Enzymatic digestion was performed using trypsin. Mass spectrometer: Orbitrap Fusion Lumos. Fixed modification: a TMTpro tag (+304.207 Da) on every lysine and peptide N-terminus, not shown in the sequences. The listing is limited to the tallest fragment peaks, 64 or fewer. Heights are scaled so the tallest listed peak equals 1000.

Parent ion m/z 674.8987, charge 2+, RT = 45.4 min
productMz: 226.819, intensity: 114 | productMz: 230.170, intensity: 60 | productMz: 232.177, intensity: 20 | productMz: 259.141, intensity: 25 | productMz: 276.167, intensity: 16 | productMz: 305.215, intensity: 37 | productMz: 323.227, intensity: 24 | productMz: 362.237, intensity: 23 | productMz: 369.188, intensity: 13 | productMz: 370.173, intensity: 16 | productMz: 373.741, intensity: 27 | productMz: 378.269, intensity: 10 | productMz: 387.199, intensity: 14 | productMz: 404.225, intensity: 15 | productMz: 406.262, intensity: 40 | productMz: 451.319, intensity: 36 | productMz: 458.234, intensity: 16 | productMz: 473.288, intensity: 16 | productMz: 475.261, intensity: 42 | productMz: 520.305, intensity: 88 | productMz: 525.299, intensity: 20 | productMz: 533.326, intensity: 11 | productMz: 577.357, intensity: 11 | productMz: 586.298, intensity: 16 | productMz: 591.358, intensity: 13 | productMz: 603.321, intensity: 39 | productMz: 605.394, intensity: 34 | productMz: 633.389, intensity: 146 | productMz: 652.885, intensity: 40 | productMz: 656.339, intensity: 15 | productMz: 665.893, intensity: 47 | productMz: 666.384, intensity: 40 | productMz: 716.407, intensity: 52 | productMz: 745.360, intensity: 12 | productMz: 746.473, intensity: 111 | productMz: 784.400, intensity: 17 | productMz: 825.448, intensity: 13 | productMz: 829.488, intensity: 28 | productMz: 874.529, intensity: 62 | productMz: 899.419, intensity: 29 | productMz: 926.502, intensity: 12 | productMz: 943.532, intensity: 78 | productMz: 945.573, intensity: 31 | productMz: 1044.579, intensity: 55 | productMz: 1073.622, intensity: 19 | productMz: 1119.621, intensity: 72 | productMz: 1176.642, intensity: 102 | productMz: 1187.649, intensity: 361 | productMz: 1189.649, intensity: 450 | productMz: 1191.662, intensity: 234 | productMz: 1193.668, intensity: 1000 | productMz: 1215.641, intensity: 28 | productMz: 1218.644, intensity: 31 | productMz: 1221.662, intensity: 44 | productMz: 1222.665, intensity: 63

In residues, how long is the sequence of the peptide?
Residues: 9.

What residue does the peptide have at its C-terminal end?
Arginine [R].

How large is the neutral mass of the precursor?
1347.783 Da, obtained as 2 × (m/z − 1.00728).

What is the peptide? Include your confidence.
TNIIQAQTR
How sure: 99%
Other contenders: nothing close

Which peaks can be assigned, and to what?
259.141 [y2-NH3], 276.167 [y2], 305.215 [tag ion], 378.269 [a1], 387.199 [y3-NH3], 404.225 [y3], 406.262 [b1], 458.234 [y4-NH3], 475.261 [y4], 520.305 [b2], 586.298 [y5-NH3], 603.321 [y5], 605.394 [a3], 633.389 [b3], 665.893 [precursor-H2O^2], 666.384 [precursor-NH3^2], 716.407 [y6], 746.473 [b4], 829.488 [y7], 874.529 [b5], 926.502 [y8-NH3], 943.532 [y8], 945.573 [b6], 1073.622 [b7]

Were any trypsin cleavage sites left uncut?
The peptide contains none.

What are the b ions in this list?
b1, b2, b3, b4, b5, b6 and b7.

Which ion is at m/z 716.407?
That's y6 at m/z 716.407, in other words the last 6 residues (IQAQTR), charge 1+.